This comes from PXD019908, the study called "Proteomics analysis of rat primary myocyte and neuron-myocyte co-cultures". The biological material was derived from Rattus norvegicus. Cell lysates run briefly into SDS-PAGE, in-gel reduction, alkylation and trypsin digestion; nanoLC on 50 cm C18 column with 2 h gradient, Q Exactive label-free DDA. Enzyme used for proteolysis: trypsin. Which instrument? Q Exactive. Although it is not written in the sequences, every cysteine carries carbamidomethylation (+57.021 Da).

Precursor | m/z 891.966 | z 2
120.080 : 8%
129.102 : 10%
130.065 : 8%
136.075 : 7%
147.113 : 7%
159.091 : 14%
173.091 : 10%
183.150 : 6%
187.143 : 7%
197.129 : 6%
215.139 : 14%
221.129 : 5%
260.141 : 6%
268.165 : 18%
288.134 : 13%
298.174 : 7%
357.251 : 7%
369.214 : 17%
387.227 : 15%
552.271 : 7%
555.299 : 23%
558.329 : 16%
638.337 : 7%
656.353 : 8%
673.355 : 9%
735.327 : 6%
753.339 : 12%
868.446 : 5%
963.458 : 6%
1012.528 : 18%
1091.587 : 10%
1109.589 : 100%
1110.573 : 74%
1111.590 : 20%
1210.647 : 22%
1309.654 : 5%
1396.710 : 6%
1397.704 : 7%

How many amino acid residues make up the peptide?
It contains 17 residues.

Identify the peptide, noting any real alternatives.
1) ATLTWTPPLEDGGSPIK [0.99]

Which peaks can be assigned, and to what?
y11+ 1109.59, b10+ 1110.57, y11++ 555.30, y12+ 1210.65, y10+ 1012.53, b3-H2O+ 268.17, b4-H2O+ 369.21, y6+ 558.33, b4+ 387.23, Imm-W 159.09, internal TL 215.14, internal TW 288.13, b2+ 173.09, y11-H2O+ 1091.59, y1-H2O+ 129.10, y7+ 673.36, b6-H2O+ 656.35, internal SPI 298.17, y3+ 357.25, internal PPLED 552.27, y1+ 147.11, y13+ iso1 1397.70, internal TL-CO 187.14, y13+ 1396.71, internal TW-CO 260.14, internal TL-H2O 197.13, b8+ 868.45